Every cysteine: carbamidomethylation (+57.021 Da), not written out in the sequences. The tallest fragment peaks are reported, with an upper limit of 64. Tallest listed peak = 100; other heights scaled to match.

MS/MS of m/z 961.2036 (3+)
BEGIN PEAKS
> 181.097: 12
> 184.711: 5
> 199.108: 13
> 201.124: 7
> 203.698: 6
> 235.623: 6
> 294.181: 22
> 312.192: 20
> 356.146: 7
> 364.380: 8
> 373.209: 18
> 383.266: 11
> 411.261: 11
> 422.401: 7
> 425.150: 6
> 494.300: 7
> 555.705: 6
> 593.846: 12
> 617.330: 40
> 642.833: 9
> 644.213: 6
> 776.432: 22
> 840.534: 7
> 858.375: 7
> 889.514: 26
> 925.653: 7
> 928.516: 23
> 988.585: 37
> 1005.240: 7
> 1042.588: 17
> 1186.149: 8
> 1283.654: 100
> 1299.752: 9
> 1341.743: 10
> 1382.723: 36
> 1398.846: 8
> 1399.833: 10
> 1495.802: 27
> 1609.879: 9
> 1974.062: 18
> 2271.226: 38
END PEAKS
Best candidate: VTPTIVPSIVEHLIVPEEPTLPFPEK, probability 0.90
Intensity explained: 60% | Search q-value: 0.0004 | Protein: Actin patches distal protein 1 (APD1, P38281) | Residues: 281-306 | Protein's organism: Saccharomyces cerevisiae | Observed mass: 2880.589 Da | Order not shown by the fragments: V1-T2, P3-V6, P7-I9, V10-L13, P16-E18, P19-L21, P22-F23, P24-K26
Fragment ions:
373.209 y3
617.330 y5
928.516 y8
1283.654 y11
1382.723 y12
1495.802 y13
1974.062 y17
2271.226 y20
201.124 b2
494.300 b5-H2O
181.097 internal TP-H2O
199.108 internal TP
294.181 internal PTI-H2O
312.192 internal PTI
356.146 internal PEE
411.261 internal PTIV

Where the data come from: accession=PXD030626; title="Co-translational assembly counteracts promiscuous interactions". The sample derives from Saccharomyces cerevisiae. The digesting enzyme was trypsin. MS/MS acquired on Orbitrap Fusion Lumos. Multiply charged fragments may be listed at their singly charged m/z, since the data were charge-deconvoluted.